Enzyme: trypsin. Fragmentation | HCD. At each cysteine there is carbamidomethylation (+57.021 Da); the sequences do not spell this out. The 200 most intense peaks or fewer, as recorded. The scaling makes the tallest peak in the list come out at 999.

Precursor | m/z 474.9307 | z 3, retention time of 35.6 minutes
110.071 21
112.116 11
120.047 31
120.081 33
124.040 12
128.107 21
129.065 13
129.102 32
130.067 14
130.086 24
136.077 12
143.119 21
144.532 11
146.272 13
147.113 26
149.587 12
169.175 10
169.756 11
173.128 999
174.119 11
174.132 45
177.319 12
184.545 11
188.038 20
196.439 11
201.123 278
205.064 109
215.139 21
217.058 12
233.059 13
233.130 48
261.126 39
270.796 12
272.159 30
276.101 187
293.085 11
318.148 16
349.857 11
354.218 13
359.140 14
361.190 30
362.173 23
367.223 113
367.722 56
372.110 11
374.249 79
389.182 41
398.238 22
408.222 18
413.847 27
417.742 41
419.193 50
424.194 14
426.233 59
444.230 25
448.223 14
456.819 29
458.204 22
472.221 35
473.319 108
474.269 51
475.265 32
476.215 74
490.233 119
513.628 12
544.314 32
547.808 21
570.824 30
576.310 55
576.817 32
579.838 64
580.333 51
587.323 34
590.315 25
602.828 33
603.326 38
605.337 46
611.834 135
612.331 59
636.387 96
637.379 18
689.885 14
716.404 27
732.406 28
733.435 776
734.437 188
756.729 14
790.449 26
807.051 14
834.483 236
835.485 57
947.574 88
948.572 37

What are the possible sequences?
SLAGM[+15.9949]LTPYVARK
Confidence: firm

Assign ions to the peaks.
173.128 [a(2)], 733.435 [y(6)], 201.123 [b(2)], 834.483 [y(7)], 734.437 [y(6) M+1], 276.101 [internal AGM[+15.9949]], 611.834 [y(11)++], 367.223 [y(6)++], 205.064 [internal GM[+15.9949]], 473.319 [y(4)], 636.387 [y(5)], 947.574 [y(8)], 374.249 [y(3)], 579.838 [y(11)-CH4SO++], 612.331 [y(11)++ M+1], 835.485 [y(7) M+1], 367.722 [y(6)++ M+1], 576.310 [y(10)++], 419.193 [internal GM[+15.9949]LT], 233.130 [internal M[+15.9949]L-CO], 174.132 [a(2) M+1], 417.742 [y(7)++], 389.182 [internal LAGM[+15.9949]], 261.126 [internal M[+15.9949]L], 603.326 [y(11)-NH3++], 948.572 [y(8) M+1], 602.828 [y(11)-H2O++], 129.102 [y(1)-H2O], 544.314 [y(10)-CH4SO++], 576.817 [y(10)++ M+1], 272.159 [b(3)], 716.404 [y(6)-NH3], 147.113 [y(1)], 130.086 [y(1)-NH3], 362.173 [internal M[+15.9949]LT], 458.204 [b(5)-H2O], 547.808 [y(9)++], 215.139 [internal LT], 408.222 [y(11)+++], 318.148 [internal GM[+15.9949]L], 129.065 [internal AG], 136.077 [immonium Y]